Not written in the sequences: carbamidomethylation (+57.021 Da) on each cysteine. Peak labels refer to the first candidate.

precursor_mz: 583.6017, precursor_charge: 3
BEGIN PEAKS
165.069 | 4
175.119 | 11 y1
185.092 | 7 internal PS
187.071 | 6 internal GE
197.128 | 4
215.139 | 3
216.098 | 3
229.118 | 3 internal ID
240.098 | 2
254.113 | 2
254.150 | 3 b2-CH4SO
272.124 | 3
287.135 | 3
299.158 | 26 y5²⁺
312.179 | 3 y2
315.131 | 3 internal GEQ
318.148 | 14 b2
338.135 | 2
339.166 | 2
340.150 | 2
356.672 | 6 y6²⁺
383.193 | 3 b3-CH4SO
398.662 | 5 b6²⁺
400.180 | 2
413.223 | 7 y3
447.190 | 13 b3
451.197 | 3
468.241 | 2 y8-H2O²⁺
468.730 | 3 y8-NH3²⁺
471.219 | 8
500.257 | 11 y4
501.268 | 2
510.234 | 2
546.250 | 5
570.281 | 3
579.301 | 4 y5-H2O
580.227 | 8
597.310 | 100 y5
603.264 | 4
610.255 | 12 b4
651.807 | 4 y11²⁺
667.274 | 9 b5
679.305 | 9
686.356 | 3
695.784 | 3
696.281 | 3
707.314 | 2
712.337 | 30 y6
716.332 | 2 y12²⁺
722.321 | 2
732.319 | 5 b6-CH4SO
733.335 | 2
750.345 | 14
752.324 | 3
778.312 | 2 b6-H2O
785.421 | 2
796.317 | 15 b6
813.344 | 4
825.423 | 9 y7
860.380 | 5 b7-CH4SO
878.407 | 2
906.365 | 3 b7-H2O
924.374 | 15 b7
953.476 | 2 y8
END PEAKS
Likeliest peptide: (ac)-M(ox)KEYGEQIDPSTHR
Posterior probability: 99%
Could also be: none
Modifications: acetylation on the N-terminus and oxidation on M1 | Molecular formula: C73H113N21O27S | Monoisotopic mass: 1747.7835 Da | From protein: Protein canopy homolog 2 (CNPY2, Q9Y2B0) | Observed mass: 1747.783 Da | Order not shown by the fragments: M1-K2

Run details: The biological source of the sample is Homo sapiens. Sample conditions: run type: fraction series; strain: Jurkat; material: cell lysate; extract: ubiquitinated peptides (COFRADIC enrichment); method: Q Exactive. Protease: trypsin. Acquired with HCD fragmentation.